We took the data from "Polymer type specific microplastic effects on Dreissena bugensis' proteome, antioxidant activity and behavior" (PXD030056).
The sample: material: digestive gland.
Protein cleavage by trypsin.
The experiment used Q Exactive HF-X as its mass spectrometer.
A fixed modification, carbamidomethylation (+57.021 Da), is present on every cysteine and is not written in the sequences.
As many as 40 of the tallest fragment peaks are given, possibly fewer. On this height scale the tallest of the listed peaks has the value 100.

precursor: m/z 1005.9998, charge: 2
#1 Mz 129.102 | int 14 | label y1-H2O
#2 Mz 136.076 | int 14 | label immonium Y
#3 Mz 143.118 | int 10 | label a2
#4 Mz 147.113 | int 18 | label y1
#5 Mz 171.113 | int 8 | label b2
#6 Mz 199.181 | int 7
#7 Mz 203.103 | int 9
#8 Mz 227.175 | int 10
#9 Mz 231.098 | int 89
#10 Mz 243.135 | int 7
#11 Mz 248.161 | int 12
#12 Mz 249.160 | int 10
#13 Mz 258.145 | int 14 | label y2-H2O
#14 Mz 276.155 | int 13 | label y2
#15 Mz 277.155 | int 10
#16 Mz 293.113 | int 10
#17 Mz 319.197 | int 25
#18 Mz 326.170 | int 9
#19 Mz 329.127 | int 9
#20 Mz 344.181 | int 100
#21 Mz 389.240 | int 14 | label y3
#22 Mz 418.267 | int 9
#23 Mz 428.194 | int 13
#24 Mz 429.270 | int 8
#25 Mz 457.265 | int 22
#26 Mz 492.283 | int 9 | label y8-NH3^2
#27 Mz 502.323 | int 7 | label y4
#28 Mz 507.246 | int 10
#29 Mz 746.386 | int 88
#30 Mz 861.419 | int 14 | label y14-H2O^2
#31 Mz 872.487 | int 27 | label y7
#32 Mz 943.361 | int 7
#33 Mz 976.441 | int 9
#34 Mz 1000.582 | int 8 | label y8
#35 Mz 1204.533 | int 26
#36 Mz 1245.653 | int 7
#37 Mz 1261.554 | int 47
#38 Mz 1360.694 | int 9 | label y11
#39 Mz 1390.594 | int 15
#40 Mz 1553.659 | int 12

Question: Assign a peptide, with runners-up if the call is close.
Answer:
- GLTDTYDMNKPSWLIEK (confidence 99%)

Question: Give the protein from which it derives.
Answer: Uncharacterized protein (DPMN_059411, A0A9D4C3Z9, Dreissena polymorpha), residues 241 to 257.

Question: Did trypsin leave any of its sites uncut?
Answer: No site was missed.